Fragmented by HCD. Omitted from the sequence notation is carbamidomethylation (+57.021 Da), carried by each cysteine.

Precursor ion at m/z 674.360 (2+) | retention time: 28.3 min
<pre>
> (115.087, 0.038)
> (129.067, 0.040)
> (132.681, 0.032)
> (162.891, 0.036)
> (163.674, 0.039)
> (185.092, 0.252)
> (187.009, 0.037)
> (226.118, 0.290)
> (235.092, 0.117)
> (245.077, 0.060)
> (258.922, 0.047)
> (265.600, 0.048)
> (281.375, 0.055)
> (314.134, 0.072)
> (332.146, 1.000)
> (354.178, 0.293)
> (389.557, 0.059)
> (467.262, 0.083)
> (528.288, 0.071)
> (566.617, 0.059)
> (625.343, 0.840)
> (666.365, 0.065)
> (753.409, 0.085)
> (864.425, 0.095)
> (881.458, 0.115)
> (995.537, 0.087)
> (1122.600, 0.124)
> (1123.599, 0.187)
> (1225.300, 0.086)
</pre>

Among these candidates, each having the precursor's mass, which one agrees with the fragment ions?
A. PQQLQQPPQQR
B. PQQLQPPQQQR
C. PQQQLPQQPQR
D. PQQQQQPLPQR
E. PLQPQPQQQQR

Result: A, PQQLQQPPQQR. Matched b and y ions stand at 8 for A, 6 for B, 5 for C, 3 for D and 0 for E.

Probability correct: 99%
Interpreted peaks: 226.118 b2, 354.178 b3, 467.262 b4, 528.288 y4, 625.343 y5, 753.409 y6, 864.425 y7-NH3, 881.458 y7, 1122.600 y9